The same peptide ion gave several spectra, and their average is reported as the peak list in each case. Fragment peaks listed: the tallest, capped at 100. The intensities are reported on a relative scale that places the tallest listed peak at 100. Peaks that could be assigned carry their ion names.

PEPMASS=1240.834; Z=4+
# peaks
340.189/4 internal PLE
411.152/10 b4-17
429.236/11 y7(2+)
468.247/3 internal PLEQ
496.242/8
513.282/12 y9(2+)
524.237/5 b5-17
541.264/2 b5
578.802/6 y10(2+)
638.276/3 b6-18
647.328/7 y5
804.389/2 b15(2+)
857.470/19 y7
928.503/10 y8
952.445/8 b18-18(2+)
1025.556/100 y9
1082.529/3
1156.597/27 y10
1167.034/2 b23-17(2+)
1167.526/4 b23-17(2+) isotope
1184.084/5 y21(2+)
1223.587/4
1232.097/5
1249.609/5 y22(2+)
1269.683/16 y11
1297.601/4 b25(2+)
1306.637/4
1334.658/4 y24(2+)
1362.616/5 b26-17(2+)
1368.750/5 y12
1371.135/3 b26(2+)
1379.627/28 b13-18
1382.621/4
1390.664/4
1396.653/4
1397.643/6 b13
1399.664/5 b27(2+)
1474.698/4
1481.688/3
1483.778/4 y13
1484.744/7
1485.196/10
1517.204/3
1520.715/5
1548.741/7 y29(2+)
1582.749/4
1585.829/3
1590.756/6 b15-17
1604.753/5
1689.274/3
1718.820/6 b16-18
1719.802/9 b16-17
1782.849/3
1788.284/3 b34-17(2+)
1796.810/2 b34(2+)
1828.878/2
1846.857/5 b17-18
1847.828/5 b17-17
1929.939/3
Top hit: QSPDIN(+0.98)QGVDRADPLEQGAGDQGLMFGYATNETDVLMPAPITYAHR
ID confidence: 85%
Other contenders: QSPDINQGVDRADPLEQGAGDQGLMFGYATN(+0.98)ETDVLMPAPITYAHR 5%
Modified residues: deamidation on N6
Chemical formula: C213H327N59O74S2
From protein: S-adenosylmethionine synthase (metK, P0A817)
Protein positions: 99-144
Species: Escherichia coli

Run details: The sample material stems from Escherichia coli. Fragmentation was carried out by HCD.